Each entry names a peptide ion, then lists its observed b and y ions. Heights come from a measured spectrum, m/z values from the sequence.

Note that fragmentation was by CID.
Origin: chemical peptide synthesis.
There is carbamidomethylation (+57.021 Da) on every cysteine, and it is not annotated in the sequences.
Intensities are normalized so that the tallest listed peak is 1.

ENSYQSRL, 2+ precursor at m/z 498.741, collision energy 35
244.09 : 0.07 = b2 | 288.20 : 0.18 = y2 | 331.12 : 0.02 = b3 | 333.68 : 0.03 = y5++ | 375.24 : 1.00 = y3 |
377.20 : 0.06 = y6++ | 433.19 : 0.12 = b7++ | 434.22 : 0.08 = y7++ | 503.29 : 0.42 = y4 | 622.25 : 0.03 = b5 |
666.36 : 0.15 = y5 | 753.39 : 0.17 = y6 | 865.38 : 0.01 = b7

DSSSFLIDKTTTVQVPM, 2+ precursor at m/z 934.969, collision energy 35
346.18 : 0.04 = y3 | 474.24 : 0.13 = y4 | 573.31 : 0.07 = y5 | 598.30 : 0.04 = b11++ | 637.28 : 0.02 = b6 |
674.35 : 0.15 = y6 | 698.35 : 0.04 = b13++ | 746.91 : 0.04 = y13++ | 750.37 : 0.09 = b7 | 762.38 : 0.22 = b14++ |
775.40 : 0.04 = y7 | 790.42 : 0.04 = y14++ | 811.92 : 0.57 = b15++ | 833.94 : 0.02 = y15++ | 860.44 : 1.00 = b16++ |
865.39 : 0.04 = b8 | 876.45 : 0.04 = y8 | 877.46 : 0.07 = y16++ | 1094.54 : 0.02 = b10 | 1119.57 : 0.04 = y10 |
1195.58 : 0.07 = b11 | 1232.66 : 0.02 = y11 | 1296.63 : 0.07 = b12 | 1395.70 : 0.30 = b13 | 1523.76 : 0.09 = b14 |
1622.83 : 0.67 = b15

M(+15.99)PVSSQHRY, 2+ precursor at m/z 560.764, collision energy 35
182.08 : 0.13 = y1 | 245.10 : 0.23 = b2 | 338.18 : 0.23 = y2 | 344.16 : 0.46 = b3 | 345.67 : 0.02 = y5++ |
389.19 : 0.10 = y6++ | 431.20 : 0.33 = b4 | 438.72 : 0.57 = y7++ | 470.23 : 0.74 = b8++ | 475.24 : 0.46 = y3 |
487.25 : 0.20 = y8++ | 518.23 : 0.13 = b5 | 603.30 : 0.16 = y4 | 646.29 : 0.05 = b6 | 690.33 : 0.30 = y5 |
777.36 : 1.00 = y6 | 783.35 : 0.08 = b7 | 876.43 : 0.31 = y7 | 973.48 : 0.15 = y8

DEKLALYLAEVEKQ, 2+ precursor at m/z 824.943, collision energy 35
275.17 : 0.11 = y2 | 373.17 : 0.06 = b3 | 404.21 : 0.11 = y3 | 408.73 : 0.01 = y7++ | 486.26 : 0.33 = b4 |
503.28 : 0.17 = y4 | 509.28 : 0.02 = b9++ | 557.29 : 0.31 = b5 | 573.81 : 0.02 = b10++ | 582.32 : 0.02 = y10++ |
623.34 : 0.02 = b11++ | 632.33 : 0.28 = y5 | 638.86 : 0.02 = y11++ | 670.38 : 0.54 = b6 | 687.86 : 0.03 = b12++ |
702.91 : 0.37 = y12++ | 703.36 : 0.72 = y6 | 751.91 : 0.16 = b13++ | 767.43 : 1.00 = y13++ | 816.45 : 0.49 = y7 |
833.44 : 0.25 = b7 | 946.52 : 0.42 = b8 | 979.51 : 0.95 = y8 | 1017.56 : 0.32 = b9 | 1092.59 : 0.59 = y9 |
1146.60 : 0.31 = b10 | 1163.63 : 0.87 = y10 | 1245.67 : 0.33 = b11 | 1276.71 : 0.40 = y11 | 1374.72 : 0.46 = b12 |
1404.81 : 0.04 = y12 | 1502.81 : 0.23 = b13

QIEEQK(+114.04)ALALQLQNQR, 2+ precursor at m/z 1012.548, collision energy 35
303.18 : 0.02 = y2 | 371.19 : 0.02 = b3 | 417.22 : 0.19 = y3 | 500.24 : 0.04 = b4 | 527.78 : 0.05 = b8++ |
545.28 : 0.29 = y4 | 628.29 : 0.04 = b5 | 658.36 : 0.61 = y5 | 683.87 : 0.04 = b11++ | 698.90 : 0.04 = y11++ |
740.41 : 0.02 = b12++ | 762.93 : 0.08 = y12++ | 786.42 : 0.90 = y6 | 827.46 : 0.11 = y13++ | 870.43 : 0.07 = b6 |
891.98 : 0.18 = y14++ | 899.51 : 0.83 = y7 | 925.49 : 0.03 = b15++ | 941.47 : 0.07 = b7 | 948.52 : 0.07 = y15++ |
970.54 : 1.00 = y8 | 1054.55 : 0.12 = b8 | 1083.63 : 0.47 = y9 | 1125.59 : 0.14 = b9 | 1154.66 : 0.57 = y10 |
1238.67 : 0.19 = b10 | 1366.73 : 0.11 = b11 | 1396.80 : 0.16 = y11 | 1479.82 : 0.06 = b12 | 1524.86 : 0.04 = y12 |
1607.88 : 0.06 = b13 | 1653.90 : 0.03 = y13 | 1721.92 : 0.01 = b14 | 1782.95 : 0.01 = y14 | 1849.98 : 0.03 = b15

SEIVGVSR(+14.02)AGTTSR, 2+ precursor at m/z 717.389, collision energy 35
217.08 : 0.08 = b2 | 262.15 : 0.02 = y2 | 330.17 : 0.15 = b3 | 363.20 : 0.02 = y3 | 381.71 : 0.03 = y7++ |
425.23 : 0.02 = y8++ | 429.23 : 0.03 = b4 | 457.26 : 0.01 = b9++ | 464.25 : 0.04 = y4 | 474.76 : 0.04 = y9++ |
486.26 : 0.06 = b5 | 503.28 : 0.05 = y10++ | 521.27 : 0.12 = y5 | 552.81 : 0.05 = y11++ | 585.32 : 0.06 = b6 |
592.30 : 0.29 = y6 | 609.35 : 1.00 = y12++ | 672.36 : 0.06 = b7 | 673.87 : 0.03 = y13++ | 842.47 : 0.08 = b8 |
849.45 : 0.02 = y8 | 913.51 : 0.06 = b9 | 970.53 : 0.06 = b10 | 1005.54 : 0.02 = y10 | 1071.58 : 0.04 = b11 |
1172.63 : 0.06 = b12 | 1259.66 : 0.12 = b13

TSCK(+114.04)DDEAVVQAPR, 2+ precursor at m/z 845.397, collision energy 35
272.17 : 0.16 = y2 | 343.21 : 0.32 = y3 | 471.27 : 0.47 = y4 | 560.73 : 0.01 = b9++ | 570.34 : 1.00 = y5 |
591.26 : 0.06 = b4 | 669.40 : 0.26 = y6 | 671.34 : 0.02 = y11++ | 706.28 : 0.09 = b5 | 740.44 : 0.27 = y7 |
751.36 : 0.34 = y12++ | 794.87 : 0.06 = y13++ | 821.31 : 0.17 = b6 | 869.48 : 0.17 = y8 | 950.35 : 0.11 = b7 |
984.51 : 0.21 = y9 | 1021.39 : 0.14 = b8 | 1099.54 : 0.27 = y10 | 1120.46 : 0.47 = b9 | 1219.53 : 0.30 = b10 |
1341.68 : 0.06 = y11 | 1347.58 : 0.28 = b11 | 1418.62 : 0.19 = b12

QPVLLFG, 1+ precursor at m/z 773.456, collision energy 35
325.19 : 0.07 = b3 | 336.19 : 0.05 = y3 | 438.27 : 0.12 = b4 | 449.28 : 0.02 = y4 | 551.36 : 0.80 = b5 |
698.42 : 1.00 = b6

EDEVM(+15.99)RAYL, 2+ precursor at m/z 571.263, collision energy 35
245.08 : 0.02 = b2 | 295.17 : 0.37 = y2 | 366.20 : 0.02 = y3 | 374.12 : 0.06 = b3 | 384.71 : 0.04 = y6++ |
424.18 : 0.10 = b7++ | 449.23 : 0.01 = y7++ | 473.19 : 0.05 = b4 | 505.72 : 1.00 = b8++ | 506.74 : 0.26 = y8++ |
522.30 : 0.22 = y4 | 620.22 : 0.03 = b5 | 669.34 : 0.24 = y5 | 768.41 : 0.07 = y6 | 776.32 : 0.04 = b6 |
847.36 : 0.42 = b7 | 897.45 : 0.06 = y7 | 1010.42 : 0.10 = b8

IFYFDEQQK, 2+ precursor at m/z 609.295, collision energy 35
261.16 : 0.24 = b2 | 403.23 : 0.02 = y3 | 424.22 : 0.11 = b3 | 479.22 : 0.17 = y7++ | 532.27 : 0.07 = y4 |
552.75 : 0.10 = y8++ | 571.29 : 0.06 = b4 | 647.30 : 0.20 = y5 | 686.32 : 0.05 = b5 | 794.37 : 0.39 = y6 |
815.36 : 0.02 = b6 | 943.42 : 0.03 = b7 | 957.43 : 1.00 = y7 | 1071.48 : 0.04 = b8 | 1104.50 : 0.05 = y8